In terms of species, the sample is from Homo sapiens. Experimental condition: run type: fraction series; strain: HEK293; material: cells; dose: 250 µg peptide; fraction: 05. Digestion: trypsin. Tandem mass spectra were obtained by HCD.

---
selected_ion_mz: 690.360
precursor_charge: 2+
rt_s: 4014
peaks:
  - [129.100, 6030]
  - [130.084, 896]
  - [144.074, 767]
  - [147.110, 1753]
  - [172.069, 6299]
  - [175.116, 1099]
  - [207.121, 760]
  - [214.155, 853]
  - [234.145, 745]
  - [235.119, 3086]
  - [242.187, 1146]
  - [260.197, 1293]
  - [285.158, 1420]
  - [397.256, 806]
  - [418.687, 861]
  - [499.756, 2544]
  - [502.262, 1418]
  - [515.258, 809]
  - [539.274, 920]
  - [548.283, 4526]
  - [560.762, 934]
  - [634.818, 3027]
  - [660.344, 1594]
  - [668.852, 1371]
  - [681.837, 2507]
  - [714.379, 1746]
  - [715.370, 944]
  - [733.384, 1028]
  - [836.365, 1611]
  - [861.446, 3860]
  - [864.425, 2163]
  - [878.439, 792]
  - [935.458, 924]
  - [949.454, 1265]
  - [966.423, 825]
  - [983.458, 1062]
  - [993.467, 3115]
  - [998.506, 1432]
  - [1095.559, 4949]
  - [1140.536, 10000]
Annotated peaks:
172.069: b1+
1095.559: y9+
548.283: y9++
861.446: y7+
235.119: internal PH
499.756: y8++
681.837: prec-NH3++
147.110: y1+
714.379: y6+
998.506: y8+
285.158: b2+
260.197: y2+
242.187: y2-H2O+
983.458: b8+
560.762: b9++
539.274: y9-H2O++
130.084: y1-NH3+
966.423: b8-NH3+
397.256: y3+
144.074: a1+
Assignment: [+43.0058]-QLPHFTSEHIK
Assignment confidence: fairly high
Modified residues: carbamylation on the N-terminus
Calculated monoisotopic mass: 1378.6993 Da
Species: Homo sapiens
Neutral mass: 1378.705 Da
Stretches of unproven order: T6-E8